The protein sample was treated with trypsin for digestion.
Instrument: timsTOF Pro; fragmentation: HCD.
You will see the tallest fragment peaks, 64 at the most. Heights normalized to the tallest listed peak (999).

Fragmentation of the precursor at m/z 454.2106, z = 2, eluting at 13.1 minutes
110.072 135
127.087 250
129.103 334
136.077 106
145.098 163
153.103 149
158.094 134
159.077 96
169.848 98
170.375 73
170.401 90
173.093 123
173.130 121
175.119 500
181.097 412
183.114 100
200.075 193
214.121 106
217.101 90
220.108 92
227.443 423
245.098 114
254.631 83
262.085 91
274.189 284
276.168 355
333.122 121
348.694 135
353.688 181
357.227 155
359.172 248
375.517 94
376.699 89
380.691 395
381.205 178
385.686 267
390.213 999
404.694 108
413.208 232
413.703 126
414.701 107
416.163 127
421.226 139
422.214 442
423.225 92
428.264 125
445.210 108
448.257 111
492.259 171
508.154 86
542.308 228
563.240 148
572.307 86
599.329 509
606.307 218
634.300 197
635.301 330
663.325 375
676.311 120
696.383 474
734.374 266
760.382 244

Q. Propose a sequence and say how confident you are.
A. M(+15.99)PGNAM(+15.99)VR
Chance of being right: 0.99

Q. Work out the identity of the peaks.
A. 158.094 (y1-NH3), 175.119 (y1), 181.097 (b2-CH4SO), 217.101 (a2), 245.098 (b2), 274.189 (y2), 333.122 (internal-NAM(+15.99)), 348.694 (y7-CH4SO++), 357.227 (y3-CH4SO), 380.691 (y7++), 416.163 (b4), 421.226 (y3), 422.214 (p-CH4SO++), 428.264 (y4-CH4SO), 445.210 (p-H2O++), 492.259 (y4), 542.308 (y5-CH4SO), 599.329 (y6-CH4SO), 606.307 (y5), 663.325 (y6), 696.383 (y7-CH4SO), 760.382 (y7)

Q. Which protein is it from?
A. Sentrin-specific protease 3 (SENP3, Q9H4L4), residues 370 to 377.